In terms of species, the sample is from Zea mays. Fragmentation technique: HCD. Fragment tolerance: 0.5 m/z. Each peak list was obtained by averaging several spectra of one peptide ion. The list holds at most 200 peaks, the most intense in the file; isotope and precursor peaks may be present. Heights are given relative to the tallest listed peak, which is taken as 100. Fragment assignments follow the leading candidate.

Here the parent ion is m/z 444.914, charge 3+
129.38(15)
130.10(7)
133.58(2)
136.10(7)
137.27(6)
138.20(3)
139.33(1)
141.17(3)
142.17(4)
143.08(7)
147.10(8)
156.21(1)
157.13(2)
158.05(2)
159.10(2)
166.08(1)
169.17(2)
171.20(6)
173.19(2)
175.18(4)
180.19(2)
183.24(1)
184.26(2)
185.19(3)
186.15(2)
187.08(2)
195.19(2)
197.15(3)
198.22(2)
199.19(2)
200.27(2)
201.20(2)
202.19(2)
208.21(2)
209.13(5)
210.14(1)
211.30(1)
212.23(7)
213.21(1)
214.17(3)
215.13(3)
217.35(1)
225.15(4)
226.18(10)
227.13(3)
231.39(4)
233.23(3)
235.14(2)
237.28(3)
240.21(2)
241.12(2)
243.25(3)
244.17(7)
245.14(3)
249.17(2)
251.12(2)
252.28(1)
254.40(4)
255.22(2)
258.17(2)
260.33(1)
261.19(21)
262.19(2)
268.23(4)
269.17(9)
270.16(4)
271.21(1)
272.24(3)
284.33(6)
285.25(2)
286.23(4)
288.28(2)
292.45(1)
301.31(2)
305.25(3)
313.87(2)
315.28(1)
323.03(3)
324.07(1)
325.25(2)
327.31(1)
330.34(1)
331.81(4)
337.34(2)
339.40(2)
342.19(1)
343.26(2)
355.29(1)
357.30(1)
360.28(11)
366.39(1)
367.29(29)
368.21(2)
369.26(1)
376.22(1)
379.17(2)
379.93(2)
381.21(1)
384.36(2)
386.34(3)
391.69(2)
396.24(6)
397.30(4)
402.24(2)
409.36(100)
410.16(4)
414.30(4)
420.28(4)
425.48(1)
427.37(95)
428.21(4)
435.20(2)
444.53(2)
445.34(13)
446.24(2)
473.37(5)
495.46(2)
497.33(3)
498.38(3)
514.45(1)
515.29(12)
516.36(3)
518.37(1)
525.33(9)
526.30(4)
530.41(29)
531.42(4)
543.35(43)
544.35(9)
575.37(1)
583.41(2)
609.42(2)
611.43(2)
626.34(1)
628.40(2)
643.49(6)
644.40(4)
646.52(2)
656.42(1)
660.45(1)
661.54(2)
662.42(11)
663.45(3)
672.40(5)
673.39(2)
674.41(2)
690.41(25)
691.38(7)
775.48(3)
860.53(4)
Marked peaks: b4 at 543.35 | y5 at 530.41 | b5 at 690.41 | y2 at 261.19 | a4 or y9-18^2 at 515.29 | a5 at 662.42 | y3 at 360.28 | b4-18 at 525.33 | b4 iso1 at 544.35 | b2-17 at 269.17 | y1 at 147.10 | b5 iso1 at 691.38 | y6 at 643.49 | y4 at 473.37 | b2 at 286.23 | b7 at 860.53 | b3 at 414.30 | y5 iso1 at 531.42 | b2-18 at 268.23 | a2 at 258.17
Putative peptide: ERQEFLGLVNK
Posterior probability: 0.99
Competing matches: none
PTMs: none
Matched intensity: 28%
Cleavages seen: 9 of 10
Order not fixed by the main ion series: E1-R2